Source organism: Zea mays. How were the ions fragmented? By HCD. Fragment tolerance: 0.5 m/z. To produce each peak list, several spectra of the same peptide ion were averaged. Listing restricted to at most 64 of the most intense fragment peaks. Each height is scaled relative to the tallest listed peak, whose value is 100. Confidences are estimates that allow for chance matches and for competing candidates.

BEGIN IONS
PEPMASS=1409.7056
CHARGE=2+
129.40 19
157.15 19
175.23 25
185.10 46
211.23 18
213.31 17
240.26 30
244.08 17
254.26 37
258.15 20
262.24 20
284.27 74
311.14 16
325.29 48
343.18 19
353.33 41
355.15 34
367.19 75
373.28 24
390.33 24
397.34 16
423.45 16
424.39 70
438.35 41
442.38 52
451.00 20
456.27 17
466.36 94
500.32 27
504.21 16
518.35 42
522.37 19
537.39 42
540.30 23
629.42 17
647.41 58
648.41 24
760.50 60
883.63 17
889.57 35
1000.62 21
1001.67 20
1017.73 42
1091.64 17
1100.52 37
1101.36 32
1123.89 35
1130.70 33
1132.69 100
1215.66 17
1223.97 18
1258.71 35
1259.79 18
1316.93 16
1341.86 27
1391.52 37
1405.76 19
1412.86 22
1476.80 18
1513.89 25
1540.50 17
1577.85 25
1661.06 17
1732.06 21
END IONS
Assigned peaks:
157.15  a2 or y1-18
175.23  y1
185.10  b2
262.24  y2
284.27  b3
373.28  y3-17
390.33  y3
424.39  b5-18
442.38  b5
500.32  y4-18
518.35  y4
537.39  b6-18
629.42  y5-18
647.41  y5
648.41  y5 M+1
760.50  y6
889.57  y7
1000.62  y8-17
1017.73  y8
1130.70  y9
1132.69  y21^2
1258.71  y10
1259.79  y10 M+1
1405.76  y11
1476.80  y12
1577.85  y13
Plausible peptides:
#1 ALVASIPDGAGAAFTAM[+15.9949]QLQELEQQSR 0.99
PTMs: oxidation on M17; Matched intensity: 49%; Order not fixed by the main ion series: A1-L2, A4-S5, P7-F14